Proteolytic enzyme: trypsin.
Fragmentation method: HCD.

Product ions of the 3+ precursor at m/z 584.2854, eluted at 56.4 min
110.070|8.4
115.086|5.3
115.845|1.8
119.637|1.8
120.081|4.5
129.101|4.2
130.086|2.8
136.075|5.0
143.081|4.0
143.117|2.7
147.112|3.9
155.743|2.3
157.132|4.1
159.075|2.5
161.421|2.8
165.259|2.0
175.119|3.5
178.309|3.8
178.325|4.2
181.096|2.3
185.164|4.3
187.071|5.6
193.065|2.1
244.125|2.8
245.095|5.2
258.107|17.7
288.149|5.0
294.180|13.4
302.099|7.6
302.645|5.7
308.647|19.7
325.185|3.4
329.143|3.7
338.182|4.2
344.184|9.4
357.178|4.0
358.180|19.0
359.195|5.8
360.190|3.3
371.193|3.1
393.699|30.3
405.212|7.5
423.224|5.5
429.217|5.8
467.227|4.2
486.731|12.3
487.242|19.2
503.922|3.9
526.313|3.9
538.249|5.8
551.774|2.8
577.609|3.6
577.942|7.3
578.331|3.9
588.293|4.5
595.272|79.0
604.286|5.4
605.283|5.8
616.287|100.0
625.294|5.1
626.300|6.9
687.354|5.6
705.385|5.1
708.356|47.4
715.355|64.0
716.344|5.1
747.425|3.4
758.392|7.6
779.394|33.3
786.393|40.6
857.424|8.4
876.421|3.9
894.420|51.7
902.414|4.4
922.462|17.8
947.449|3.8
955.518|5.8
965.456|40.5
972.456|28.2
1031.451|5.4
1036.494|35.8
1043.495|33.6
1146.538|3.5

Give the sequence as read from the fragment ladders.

Charge 3+ and m/z 584.2854 put the neutral mass of the precursor at 1749.834 Da.

Start at 19.018 (water plus a proton) and follow the y series from the C-terminus:
y1 147.112: +128.094 = K
y2 294.180: +147.068 = F
y3 423.224: +129.044 = E
y4 538.249: +115.025 = D
y5 595.272: +57.023 = G
y6 708.356: +113.084 = L/I
y7 779.394: +71.038 = A
y8 894.420: +115.026 = D
y9 965.456: +71.036 = A
y10 1036.494: +71.038 = A
What is left from the last y ion to MH+: 714.35 = an unresolved gap

Starting from a proton (1.007), the b series reads from the N-terminus:
b2 288.149: +287.142 = possibly M + R, or T + W (order not shown)
b4 487.242: +199.093 = possibly A + Q (order not shown)
b5 616.287: +129.045 = E
b6 715.355: +99.068 = V
b7 786.393: +71.038 = A
b8 857.424: +71.031 = A
b9 972.456: +115.032 = D
b10 1043.495: +71.039 = A

Result: [287.142 Da][199.093 Da]EVAADALGDEFK, incomplete where a mass is shown. L is written for L/I.

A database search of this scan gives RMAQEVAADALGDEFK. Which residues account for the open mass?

287.142 = RM (calculated 287.142)
199.093 = AQ (calculated 199.096)
Its calculated mass is 1749.836 Da, and the precursor gives 1749.834.

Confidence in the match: very high
What each peak is:
ion	m/z
internal AA-CO	115.086
immonium F	120.081
y1-H2O+	129.101
y1-NH3+	130.086
internal AA	143.081
y1+	147.112
internal AD-CO	159.075
internal AD	187.071
b4++	244.125
internal QE	258.107
b2+	288.149
y2+	294.180
internal GDE	302.099
b5++	308.647
internal AQE	329.143
internal QEV	357.178
b6++	358.180
internal EVAA	371.193
b7++	393.699
y3-H2O+	405.212
y3+	423.224
b8++	429.217
b9++	486.731
b4+	487.242
y4+	538.249
a5+	588.293
y5+	595.272
b5+	616.287
y6+	708.356
b6+	715.355
a7+	758.392
y7+	779.394
b7+	786.393
b8+	857.424
y8+	894.420
y9-H2O+	947.449
y9+	965.456
b9+	972.456
y10+	1036.494
b10+	1043.495